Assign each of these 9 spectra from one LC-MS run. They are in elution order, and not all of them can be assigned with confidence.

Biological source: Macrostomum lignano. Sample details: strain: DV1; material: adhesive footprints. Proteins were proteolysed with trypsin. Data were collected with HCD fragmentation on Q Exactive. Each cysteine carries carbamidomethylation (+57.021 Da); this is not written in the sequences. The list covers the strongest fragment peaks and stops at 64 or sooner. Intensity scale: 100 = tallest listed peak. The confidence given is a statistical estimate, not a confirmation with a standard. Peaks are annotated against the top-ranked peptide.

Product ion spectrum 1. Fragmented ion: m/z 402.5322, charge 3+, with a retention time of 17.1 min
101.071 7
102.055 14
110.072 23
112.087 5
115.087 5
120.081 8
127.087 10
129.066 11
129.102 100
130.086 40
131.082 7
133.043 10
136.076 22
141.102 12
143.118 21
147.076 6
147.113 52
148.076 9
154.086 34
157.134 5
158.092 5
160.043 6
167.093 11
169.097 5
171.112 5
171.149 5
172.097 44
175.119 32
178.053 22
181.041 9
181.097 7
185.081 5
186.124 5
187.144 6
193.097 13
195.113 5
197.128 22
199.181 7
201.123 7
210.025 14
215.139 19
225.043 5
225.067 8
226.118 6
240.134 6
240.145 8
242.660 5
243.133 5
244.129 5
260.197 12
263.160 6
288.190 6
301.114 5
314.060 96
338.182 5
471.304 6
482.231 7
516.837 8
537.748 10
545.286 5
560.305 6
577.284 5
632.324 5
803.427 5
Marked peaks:
y(1) 147.113
y(2) 260.197
y(5) 560.305
y(7) 803.427
y(8) 2+ 482.231
b(2) 243.133
y(1)-H2O 129.102
y(1)-NH3 130.086
y(9)-H2O 2+ 537.748
a(2) 215.139
imm. E 102.055
imm. C(cam) 133.043
Peptide call: IECDKDNAIK
Match confidence: 0.90
Backbone bonds with an ion: 5 of 9

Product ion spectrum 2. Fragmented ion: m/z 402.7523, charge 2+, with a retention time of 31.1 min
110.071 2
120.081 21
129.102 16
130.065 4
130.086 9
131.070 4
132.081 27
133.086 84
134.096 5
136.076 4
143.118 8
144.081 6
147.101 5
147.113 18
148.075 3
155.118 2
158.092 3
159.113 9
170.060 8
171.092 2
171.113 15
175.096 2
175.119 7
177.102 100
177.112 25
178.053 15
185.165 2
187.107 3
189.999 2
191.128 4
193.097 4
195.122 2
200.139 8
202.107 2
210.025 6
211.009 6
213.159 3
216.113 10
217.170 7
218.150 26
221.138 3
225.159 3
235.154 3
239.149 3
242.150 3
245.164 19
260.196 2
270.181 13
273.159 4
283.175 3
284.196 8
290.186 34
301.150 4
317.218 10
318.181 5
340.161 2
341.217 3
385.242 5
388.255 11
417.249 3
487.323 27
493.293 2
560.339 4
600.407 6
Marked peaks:
y(1) 147.113
y(2) 218.150
y(3) 317.218
y(5) 487.323
b(3) 318.181
y(1)-H2O 129.102
y(1)-NH3 130.086
y(2)-H2O 200.139
a(3) 290.186
VGI internal 270.181
IVA internal 284.196
AVGI internal 341.217
imm. F 120.081
Peptide call: FAVGIVAK
Match confidence: 0.35
Not ruled out: something else (0.65)

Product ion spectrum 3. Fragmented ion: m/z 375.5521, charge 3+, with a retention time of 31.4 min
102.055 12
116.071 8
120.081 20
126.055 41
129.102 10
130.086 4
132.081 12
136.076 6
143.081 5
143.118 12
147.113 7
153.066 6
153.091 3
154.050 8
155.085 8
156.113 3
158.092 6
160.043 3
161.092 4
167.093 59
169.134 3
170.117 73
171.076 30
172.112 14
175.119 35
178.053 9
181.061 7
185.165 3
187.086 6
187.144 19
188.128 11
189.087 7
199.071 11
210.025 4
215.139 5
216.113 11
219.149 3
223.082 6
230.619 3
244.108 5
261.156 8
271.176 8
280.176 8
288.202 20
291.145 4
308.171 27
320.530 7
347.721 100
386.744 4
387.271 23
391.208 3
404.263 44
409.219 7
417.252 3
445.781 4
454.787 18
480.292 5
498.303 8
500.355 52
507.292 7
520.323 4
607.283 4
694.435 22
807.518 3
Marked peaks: -
Peptide call: not identified

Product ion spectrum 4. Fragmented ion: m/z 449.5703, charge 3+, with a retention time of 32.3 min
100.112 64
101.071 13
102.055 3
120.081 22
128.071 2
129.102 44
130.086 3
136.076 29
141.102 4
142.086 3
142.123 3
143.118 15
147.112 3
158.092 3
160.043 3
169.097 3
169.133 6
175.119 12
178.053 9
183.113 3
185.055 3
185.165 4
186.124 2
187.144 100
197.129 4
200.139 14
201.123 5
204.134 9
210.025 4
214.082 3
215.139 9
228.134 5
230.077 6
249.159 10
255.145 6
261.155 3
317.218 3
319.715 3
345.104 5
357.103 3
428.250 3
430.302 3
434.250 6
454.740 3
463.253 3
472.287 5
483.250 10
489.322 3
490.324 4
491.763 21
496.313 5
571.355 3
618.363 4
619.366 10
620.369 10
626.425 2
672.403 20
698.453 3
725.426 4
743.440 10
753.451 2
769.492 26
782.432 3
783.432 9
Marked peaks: -
Peptide call: no peptide assigned

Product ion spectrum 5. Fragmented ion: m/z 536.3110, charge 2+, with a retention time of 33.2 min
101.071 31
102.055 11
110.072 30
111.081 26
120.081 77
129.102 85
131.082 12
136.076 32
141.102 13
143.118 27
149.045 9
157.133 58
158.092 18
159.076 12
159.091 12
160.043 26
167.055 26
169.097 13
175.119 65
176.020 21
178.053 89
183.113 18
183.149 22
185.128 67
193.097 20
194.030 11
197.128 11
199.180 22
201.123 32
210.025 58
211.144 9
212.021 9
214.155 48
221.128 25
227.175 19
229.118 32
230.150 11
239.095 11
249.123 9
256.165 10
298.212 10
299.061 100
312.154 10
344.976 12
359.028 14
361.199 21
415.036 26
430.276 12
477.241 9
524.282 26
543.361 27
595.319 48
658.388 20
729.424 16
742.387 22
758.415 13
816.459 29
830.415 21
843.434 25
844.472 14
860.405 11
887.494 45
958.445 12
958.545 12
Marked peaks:
y(1) 175.119
y(4) 430.276
y(5) 543.361
y(6) 658.388
y(7) 729.424
y(8) 816.459
y(9) 887.494
b(2) 185.128
b(3) 256.165
y(1)-NH3 158.092
a(2) 157.133
Peptide call: LAASADLAALR
Match confidence: 0.99
Backbone bonds with an ion: 7 of 10

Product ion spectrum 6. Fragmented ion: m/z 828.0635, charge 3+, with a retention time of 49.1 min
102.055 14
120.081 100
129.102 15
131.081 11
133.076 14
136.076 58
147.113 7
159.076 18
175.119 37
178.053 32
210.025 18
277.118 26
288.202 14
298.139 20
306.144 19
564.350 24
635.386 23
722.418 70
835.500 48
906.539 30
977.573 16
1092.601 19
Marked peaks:
y(1) 175.119
y(2) 288.202
y(4) 564.350
y(5) 635.386
y(6) 722.418
y(7) 835.500
y(8) 906.539
y(9) 977.573
y(10) 1092.601
b(2) 159.076
b(3) 306.144
a(2) 131.081
FE internal 277.118
PAE internal 298.139
imm. E 102.055
imm. F 120.081
imm. Y 136.076
Peptide call: SAFESSPAEFSSYDAALSAYLLR
Match confidence: 0.99
Backbone bonds with an ion: 11 of 22

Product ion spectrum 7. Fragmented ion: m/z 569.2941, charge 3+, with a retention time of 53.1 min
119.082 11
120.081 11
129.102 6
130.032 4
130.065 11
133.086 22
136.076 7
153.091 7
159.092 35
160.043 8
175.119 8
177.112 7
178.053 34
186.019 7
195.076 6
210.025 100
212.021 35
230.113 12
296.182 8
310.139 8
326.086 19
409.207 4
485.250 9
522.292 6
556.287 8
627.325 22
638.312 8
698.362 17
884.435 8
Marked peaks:
y(1) 175.119
y(3) 485.250
y(4) 556.287
y(5) 627.325
y(6) 698.362
y(7) 884.435
b(2) 230.113
b(6) 638.312
b(3)-NH3 310.139
PPDV internal 409.207
PPDVL internal 522.292
imm. F 120.081
imm. Y 136.076
imm. W 159.092
Peptide call: TQPPDVLAWAAAYFR
Match confidence: 0.99
Backbone bonds with an ion: 8 of 14

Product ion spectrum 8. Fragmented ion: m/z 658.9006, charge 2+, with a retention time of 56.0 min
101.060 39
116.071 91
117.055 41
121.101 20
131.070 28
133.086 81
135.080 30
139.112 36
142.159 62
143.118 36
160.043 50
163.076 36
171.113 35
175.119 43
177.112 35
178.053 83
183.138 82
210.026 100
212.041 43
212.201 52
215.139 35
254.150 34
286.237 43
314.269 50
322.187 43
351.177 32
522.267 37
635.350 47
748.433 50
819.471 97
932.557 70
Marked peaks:
y(1) 175.119
y(2) 322.187
y(4) 522.267
y(5) 635.350
y(6) 748.433
y(7) 819.471
y(8) 932.557
b(2) 171.113
b(3)-H2O 254.150
a(2) 143.118
Peptide call: VATLLALLAEFR
Match confidence: 0.99
Backbone bonds with an ion: 8 of 11

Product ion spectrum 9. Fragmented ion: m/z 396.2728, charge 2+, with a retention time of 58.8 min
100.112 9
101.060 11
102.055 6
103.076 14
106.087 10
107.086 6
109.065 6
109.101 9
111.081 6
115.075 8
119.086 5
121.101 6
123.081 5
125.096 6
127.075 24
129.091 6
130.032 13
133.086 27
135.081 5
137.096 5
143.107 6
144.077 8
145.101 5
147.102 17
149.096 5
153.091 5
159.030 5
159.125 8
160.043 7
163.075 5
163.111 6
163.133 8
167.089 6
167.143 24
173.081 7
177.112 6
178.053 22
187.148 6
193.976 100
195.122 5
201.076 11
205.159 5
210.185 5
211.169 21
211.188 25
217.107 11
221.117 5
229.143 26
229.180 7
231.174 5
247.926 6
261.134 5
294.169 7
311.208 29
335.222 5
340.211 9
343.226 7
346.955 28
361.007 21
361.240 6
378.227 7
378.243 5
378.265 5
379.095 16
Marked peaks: -
Peptide call: unidentified